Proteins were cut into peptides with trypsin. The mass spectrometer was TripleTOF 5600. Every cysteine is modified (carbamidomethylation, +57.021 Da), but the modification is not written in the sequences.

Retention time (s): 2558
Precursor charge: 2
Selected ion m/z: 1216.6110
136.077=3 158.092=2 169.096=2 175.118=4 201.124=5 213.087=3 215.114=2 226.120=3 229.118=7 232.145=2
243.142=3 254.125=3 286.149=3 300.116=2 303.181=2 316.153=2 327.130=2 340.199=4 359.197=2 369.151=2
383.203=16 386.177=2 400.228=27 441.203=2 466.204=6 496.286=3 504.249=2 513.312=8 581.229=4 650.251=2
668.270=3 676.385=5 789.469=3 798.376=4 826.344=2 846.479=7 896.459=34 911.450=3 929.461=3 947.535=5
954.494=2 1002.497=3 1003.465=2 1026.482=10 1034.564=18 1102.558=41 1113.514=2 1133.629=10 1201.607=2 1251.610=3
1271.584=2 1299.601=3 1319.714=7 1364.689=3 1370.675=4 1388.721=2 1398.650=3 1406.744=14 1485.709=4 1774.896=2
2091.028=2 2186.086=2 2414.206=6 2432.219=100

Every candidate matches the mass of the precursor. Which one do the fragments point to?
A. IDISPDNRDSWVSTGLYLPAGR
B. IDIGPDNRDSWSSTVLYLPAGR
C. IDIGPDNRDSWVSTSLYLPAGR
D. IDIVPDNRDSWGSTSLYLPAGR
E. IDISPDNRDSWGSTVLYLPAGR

Selected: A, IDISPDNRDSWVSTGLYLPAGR. Compare the matched b and y ions: 23 for A, 11 for B, 11 for C, 9 for D and 18 for E.

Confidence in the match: confident
Fragment ions: 136.077 -> Imm-Y, 158.092 -> y1-NH3, 169.096 -> int. PA, 175.118 -> y1, 201.124 -> a2, 213.087 -> int. PD, 215.114 -> y2-NH3, 226.120 -> int. PAG, 229.118 -> b2, 286.149 -> y3-NH3, 303.181 -> y3, 316.153 -> int. DIS, 327.130 -> int. PDN, 383.203 -> y4-NH3, 386.177 -> int. DNR, 400.228 -> y4, 496.286 -> y5-NH3, 513.312 -> y5, 676.385 -> y6, 789.469 -> y7, 846.479 -> y8, 896.459 -> y16++, 911.450 -> b8, 947.535 -> y9, 1002.497 -> y18++, 1026.482 -> b9, 1034.564 -> y10, 1102.558 -> y20++, 1113.514 -> b10, 1133.629 -> y11, 1299.601 -> b11, 1319.714 -> y12, 1370.675 -> a12, 1388.721 -> y13-H2O, 1398.650 -> b12, 1406.744 -> y13, 1485.709 -> b13, 1774.896 -> y16-NH3, 2091.028 -> y19, 2186.086 -> y20-H2O, 2432.219 -> p